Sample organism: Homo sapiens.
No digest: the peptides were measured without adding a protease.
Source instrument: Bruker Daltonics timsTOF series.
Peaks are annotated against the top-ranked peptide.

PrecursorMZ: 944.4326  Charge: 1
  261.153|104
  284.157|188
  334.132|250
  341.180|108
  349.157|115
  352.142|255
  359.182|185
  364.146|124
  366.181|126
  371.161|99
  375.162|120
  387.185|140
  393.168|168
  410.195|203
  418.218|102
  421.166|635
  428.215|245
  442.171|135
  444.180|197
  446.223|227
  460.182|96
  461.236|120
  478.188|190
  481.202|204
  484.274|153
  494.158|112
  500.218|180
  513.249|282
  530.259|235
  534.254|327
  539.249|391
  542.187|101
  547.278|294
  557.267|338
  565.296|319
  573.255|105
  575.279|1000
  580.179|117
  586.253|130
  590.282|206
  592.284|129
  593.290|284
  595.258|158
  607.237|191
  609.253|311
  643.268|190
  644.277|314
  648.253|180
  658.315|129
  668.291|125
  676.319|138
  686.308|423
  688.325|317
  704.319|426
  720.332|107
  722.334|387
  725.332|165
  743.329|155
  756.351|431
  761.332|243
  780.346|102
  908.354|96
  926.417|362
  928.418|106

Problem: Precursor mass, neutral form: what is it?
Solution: 943.425 Da, the result of (m/z minus 1.00728) times 1.

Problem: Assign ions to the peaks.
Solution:
ion	m/z
y(3)	352.14
y(5)	586.25
y(6)	643.27
y(7)	756.35
b(5)	446.22
b(6)	593.29
b(7)	722.33
y(3)-H2O	334.13
y(4)-H2O	481.20
b(4)-H2O	341.18
b(5)-H2O	428.22
b(6)-H2O	575.28
b(7)-H2O	704.32
b(8)-H2O	761.33
a(6)	565.30
precursor-H2O	926.42
int SFE	364.15
int GSFE	421.17

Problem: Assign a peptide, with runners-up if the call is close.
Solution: STIGSFEGF 99%

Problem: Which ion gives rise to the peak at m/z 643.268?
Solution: For m/z 643.268, the assignment is y(6): the last 6 residues (GSFEGF), charge 1+.

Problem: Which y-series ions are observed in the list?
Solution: y3, y5, y6 and y7.